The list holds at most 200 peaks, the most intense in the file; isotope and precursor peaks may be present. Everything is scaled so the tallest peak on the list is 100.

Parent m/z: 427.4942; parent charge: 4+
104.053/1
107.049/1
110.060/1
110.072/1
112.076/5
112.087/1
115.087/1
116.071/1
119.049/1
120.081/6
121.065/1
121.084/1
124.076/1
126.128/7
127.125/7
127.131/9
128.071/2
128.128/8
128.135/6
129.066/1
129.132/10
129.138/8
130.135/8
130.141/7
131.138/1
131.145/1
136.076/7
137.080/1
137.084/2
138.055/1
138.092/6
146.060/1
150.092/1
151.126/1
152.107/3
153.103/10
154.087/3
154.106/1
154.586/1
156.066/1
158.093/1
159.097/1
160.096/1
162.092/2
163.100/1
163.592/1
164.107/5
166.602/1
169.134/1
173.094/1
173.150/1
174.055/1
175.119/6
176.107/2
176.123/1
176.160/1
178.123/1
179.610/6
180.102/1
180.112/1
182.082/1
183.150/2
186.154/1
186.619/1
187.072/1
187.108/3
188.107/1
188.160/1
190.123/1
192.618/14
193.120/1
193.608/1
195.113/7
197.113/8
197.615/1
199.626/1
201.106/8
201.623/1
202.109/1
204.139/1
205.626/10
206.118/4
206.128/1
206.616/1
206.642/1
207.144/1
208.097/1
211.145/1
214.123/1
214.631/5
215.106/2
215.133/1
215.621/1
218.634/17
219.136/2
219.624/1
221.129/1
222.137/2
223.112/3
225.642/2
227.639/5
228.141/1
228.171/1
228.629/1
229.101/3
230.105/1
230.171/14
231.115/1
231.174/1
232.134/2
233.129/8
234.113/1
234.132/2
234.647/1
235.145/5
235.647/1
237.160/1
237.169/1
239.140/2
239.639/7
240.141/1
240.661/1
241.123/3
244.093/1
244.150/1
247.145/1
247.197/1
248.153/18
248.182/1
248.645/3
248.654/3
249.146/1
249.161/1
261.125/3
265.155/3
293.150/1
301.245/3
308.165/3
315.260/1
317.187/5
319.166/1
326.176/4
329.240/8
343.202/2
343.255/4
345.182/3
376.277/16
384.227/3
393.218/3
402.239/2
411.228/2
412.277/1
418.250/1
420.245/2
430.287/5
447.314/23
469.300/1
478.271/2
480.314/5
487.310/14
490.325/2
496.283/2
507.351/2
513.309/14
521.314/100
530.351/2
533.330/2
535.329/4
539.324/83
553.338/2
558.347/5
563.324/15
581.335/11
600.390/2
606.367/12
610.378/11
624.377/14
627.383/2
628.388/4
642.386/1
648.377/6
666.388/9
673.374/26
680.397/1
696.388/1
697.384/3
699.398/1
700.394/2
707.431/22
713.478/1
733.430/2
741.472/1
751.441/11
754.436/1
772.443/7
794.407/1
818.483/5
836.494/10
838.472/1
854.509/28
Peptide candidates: {"[+229.1629]-VTGADVPMPYAK[+229.1629]": "secure"}
Elemental formula: C72[13C]8H129N15[15N]2O21S; Calculated mass: 1705.9479 Da; Precursor mass error: -0.1 ppm; Bonds covered: 11 of 11; Neutral mass: 1705.948 Da; Residues whose order the peaks leave open: none
Assigned peaks:
  104.053 imm(M)
  126.128 tag reporter
  127.125 tag reporter
  127.131 tag reporter
  128.128 tag reporter
  128.135 tag reporter
  129.132 tag reporter
  129.138 tag reporter
  130.135 tag reporter
  130.141 tag reporter
  131.138 tag reporter
  131.145 tag reporter
  136.076 imm(Y)
  137.080 imm(Y)+i
  230.171 intact tag
  231.174 intact tag+i
  301.245 a1
  329.240 b1
  376.277 y1
  411.228 y5-NH3²⁺
  412.277 b2-H2O
  430.287 b2
  447.314 y2
  469.300 b3-H2O
  487.310 b3
  530.351 a4
  558.347 b4
  610.378 y3
  673.374 b5
  707.431 y4
  754.436 b6-H2O
  772.443 b6
  838.472 y5

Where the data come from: The sample comes from Homo sapiens. Sample conditions: strain: iPSC line with NKX2-1 GFP and SFTPC tdTomato reporters; material: iPSC-derived alveolar epithelial type 2 cells; genotype: doxycycline-inducible KRAS G12D in AAVS1; extract: whole proteome; tmt mix: doxycycline vs vehicle. For digestion, trypsin was used. Recorded on Q Exactive HF-X. Multiply charged fragments may be listed at their singly charged m/z, since the data were charge-deconvoluted.